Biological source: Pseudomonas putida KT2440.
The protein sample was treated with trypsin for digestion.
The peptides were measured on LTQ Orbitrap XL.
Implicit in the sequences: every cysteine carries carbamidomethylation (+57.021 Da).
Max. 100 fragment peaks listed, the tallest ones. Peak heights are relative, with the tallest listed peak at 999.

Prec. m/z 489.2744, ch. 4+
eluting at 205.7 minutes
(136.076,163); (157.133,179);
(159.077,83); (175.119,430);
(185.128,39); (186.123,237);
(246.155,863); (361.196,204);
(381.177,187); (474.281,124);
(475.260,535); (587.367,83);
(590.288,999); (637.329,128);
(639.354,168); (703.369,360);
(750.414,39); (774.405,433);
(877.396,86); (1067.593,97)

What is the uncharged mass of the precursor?
A neutral mass of 1953.068 Da follows from (m/z − 1.00728) × 4.

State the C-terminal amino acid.
Arginine [R].

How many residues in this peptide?
19 amino acid residues.

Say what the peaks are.
175.12  y1 +R
475.26  y4 +SNV
590.29  y5 +D
703.37  y6 +I
774.41  y7 +A
186.12  b2 +GK
637.33  b7
750.41  b8 +L
1067.59  b11 +VFA
157.13  internal AL-CO
185.13  internal AL
381.18  internal PPAD

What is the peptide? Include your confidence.
GKPPADALVFAIAIDSNVR
Reliability: secure

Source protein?
Dipeptide ABC transporter-periplasmic binding protein (dppA-I, Q88PG8), residues 243 to 261.

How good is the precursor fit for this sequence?
The error is +0.1 ppm relative to the theoretical m/z of 489.2744.

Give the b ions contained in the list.
b2, b7, b8 and b11.